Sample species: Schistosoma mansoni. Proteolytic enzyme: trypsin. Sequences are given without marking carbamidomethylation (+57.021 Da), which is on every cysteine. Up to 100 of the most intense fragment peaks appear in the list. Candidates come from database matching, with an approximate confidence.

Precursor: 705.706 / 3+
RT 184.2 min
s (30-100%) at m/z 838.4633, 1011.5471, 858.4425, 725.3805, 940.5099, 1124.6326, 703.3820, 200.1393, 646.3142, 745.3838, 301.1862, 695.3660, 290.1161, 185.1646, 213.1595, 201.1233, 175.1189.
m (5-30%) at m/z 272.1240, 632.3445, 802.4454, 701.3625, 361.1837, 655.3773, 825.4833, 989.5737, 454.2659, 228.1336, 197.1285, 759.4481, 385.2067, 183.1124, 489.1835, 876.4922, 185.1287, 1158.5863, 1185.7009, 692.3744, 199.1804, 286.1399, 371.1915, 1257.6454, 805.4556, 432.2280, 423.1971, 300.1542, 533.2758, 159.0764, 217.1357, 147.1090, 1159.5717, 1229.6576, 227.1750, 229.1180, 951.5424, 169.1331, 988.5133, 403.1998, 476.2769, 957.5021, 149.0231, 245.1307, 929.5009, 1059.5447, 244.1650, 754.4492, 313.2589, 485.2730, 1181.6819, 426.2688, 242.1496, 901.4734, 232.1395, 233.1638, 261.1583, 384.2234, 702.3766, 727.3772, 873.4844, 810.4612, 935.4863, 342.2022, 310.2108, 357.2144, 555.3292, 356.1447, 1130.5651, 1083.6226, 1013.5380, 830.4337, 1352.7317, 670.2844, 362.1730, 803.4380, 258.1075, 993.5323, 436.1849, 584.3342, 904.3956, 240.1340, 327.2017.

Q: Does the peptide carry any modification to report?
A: No modifications to list.

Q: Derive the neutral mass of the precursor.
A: Using (m/z − 1.00728) × 3, the mass is 2114.096 Da.

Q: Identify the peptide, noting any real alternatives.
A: RFFPFYVSNVLVGLDEGR [0.99]

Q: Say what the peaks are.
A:
175.1189	y1
232.1395	y2
361.1837	y3
646.3142	y6
745.3838	y7
695.3660	b5
858.4425	b6
957.5021	b7
1158.5863	b9
1257.6454	b10
286.1399	y5-H2O++
727.3772	y7-H2O
940.5099	y9-NH3
1352.7317	b11-H2O
830.4337	a6
929.5009	a7